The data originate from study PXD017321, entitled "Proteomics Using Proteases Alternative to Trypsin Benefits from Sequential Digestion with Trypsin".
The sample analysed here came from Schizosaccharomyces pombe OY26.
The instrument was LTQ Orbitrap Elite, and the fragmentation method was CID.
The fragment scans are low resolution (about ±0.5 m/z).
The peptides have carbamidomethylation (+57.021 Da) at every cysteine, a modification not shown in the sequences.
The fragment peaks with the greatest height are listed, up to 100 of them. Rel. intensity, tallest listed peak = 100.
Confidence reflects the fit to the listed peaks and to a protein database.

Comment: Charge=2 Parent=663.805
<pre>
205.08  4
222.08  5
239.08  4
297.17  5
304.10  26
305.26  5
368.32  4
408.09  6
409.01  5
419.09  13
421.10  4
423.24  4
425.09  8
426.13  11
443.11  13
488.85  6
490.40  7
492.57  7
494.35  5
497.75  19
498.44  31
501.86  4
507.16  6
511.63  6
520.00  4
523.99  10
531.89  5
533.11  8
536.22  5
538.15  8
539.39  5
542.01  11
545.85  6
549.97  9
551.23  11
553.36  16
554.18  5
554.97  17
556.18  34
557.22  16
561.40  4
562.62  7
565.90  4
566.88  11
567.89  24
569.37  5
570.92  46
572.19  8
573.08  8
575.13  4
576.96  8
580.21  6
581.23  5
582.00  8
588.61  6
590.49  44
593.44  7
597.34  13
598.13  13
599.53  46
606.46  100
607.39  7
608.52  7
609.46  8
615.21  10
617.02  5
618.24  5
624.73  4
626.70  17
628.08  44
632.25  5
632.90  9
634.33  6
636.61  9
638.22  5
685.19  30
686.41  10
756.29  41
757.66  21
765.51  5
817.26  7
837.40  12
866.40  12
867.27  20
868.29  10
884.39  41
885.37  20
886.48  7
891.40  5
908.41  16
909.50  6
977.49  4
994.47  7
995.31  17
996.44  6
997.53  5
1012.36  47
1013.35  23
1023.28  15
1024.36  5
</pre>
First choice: DAKQQAEHDRE
Chance of being right: 99%
Chemical formula: C52H83N19O22
Monoisotopic mass: 1325.5960 Da
Cleavages seen: 10 of 10
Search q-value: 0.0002
Protein: Eukaryotic translation initiation factor 3 subunit A (tif32, O74760)
Residues: 700-710
Organism: Schizosaccharomyces pombe
Order taken from the database: none
Labelled peaks:
* 297.17 = b3-H2O
* 304.10 = y2
* 419.09 = y3
* 425.09 = b4-H2O
* 426.13 = b4-NH3
* 443.11 = b4
* 538.15 = y4-H2O
* 556.18 = y4
* 557.22 = y4 isotope
* 570.92 = y9²⁺
* 590.49 = b10²⁺
* 606.46 = y10²⁺
* 685.19 = y5
* 756.29 = y6
* 867.27 = y7-NH3
* 868.29 = y7-NH3 isotope
* 884.39 = y7
* 885.37 = y7 isotope
* 891.40 = b8-NH3
* 908.41 = b8
* 909.50 = b8 isotope
* 994.47 = y8-H2O
* 995.31 = y8-NH3
* 996.44 = y8-NH3 isotope
* 1012.36 = y8
* 1013.35 = y8 isotope
* 1023.28 = b9
* 1024.36 = b9 isotope